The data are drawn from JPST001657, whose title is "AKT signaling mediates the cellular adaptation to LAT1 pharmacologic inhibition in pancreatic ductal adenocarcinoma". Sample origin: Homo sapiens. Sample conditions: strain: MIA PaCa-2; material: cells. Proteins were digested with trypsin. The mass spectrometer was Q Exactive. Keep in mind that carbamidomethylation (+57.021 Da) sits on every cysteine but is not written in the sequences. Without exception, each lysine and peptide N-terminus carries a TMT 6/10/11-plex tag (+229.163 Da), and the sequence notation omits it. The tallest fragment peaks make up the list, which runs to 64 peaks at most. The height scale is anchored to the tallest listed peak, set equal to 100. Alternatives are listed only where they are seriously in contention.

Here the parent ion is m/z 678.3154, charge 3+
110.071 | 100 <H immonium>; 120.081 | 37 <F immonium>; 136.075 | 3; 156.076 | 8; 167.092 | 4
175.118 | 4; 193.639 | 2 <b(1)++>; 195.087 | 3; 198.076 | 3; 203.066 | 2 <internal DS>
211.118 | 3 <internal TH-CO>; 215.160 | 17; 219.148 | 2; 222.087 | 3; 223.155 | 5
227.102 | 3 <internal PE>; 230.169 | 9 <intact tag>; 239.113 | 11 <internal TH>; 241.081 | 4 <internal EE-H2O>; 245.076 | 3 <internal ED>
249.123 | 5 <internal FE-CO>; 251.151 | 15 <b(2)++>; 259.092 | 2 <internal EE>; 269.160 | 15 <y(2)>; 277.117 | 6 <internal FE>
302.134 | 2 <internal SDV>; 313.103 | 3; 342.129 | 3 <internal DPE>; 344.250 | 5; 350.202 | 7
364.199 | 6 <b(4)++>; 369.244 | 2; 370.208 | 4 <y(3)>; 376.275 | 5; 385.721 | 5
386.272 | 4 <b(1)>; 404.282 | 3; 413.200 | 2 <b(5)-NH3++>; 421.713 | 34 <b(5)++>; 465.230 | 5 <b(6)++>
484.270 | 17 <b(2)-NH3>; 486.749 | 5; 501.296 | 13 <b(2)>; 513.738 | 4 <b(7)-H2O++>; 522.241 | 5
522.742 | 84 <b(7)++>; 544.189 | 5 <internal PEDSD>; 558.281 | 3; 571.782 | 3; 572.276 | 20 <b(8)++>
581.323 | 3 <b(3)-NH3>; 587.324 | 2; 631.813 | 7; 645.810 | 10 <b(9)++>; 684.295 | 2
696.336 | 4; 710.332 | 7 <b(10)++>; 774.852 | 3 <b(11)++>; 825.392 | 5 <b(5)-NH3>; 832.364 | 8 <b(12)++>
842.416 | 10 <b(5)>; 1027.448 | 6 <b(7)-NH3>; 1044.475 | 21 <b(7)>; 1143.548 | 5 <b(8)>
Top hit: RDPEDSDVFEEDTHL (99%)
Modifications: only the fixed ones
Molecular formula: C83[13C]4H130N21[15N]O34
Calculated monoisotopic mass: 2031.9224 Da
Precursor mass error: +1.0 ppm
Share of listed intensity explained: 82%
Bonds covered: 12 of 14
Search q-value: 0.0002
Residues the ladder does not order: P3-E4, H14-L15